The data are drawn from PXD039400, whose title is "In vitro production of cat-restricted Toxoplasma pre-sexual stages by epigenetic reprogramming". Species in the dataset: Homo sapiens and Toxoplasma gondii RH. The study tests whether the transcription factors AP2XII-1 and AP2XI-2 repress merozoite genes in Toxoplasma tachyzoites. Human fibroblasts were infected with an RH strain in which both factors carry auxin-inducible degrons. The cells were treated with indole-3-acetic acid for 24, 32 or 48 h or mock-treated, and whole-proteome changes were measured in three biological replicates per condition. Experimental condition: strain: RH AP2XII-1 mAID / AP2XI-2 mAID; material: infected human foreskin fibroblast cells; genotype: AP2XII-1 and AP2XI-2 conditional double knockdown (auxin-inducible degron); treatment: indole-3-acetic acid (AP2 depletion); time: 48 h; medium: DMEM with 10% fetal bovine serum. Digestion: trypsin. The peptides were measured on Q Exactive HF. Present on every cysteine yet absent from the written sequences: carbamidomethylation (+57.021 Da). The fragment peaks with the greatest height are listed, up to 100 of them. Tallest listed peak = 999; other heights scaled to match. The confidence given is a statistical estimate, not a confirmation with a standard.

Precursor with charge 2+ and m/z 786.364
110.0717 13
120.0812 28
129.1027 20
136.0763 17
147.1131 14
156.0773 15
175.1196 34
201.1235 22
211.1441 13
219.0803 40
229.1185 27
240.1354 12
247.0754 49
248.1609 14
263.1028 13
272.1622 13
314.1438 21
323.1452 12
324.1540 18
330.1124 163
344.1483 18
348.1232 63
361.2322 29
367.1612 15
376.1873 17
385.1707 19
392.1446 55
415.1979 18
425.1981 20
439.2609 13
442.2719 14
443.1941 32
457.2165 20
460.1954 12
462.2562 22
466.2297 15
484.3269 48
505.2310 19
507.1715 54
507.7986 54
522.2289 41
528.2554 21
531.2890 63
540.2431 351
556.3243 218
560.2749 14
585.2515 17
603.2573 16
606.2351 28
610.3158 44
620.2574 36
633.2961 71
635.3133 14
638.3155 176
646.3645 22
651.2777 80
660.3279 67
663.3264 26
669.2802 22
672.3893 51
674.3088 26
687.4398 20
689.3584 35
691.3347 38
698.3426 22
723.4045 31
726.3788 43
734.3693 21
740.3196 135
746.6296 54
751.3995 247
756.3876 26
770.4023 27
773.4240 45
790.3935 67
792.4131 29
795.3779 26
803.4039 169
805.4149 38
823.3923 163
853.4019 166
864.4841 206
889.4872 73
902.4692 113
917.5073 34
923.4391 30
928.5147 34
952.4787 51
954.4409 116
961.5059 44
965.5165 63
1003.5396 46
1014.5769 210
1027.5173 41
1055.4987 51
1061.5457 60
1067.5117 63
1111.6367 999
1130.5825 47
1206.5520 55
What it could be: {"IDFEDVIAEPEGTH": "very high"}
Mods: none
Molecular formula: C69H102N16O26
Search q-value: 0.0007
Stretches of unproven order: I1-D2, G12-T13
Annotation: 156.0773 (y1); 314.1438 (y3); 443.1941 (y4); 540.2431 (y5); 669.2802 (y6); 740.3196 (y7); 853.4019 (y8); 952.4787 (y9); 1067.5117 (y10); 229.1185 (b2); 376.1873 (b3); 505.2310 (b4); 620.2574 (b5); 522.2289 (y5-H2O); 651.2777 (y6-H2O); 201.1235 (a2); 110.0717 (Imm-H); 120.0812 (Imm-F)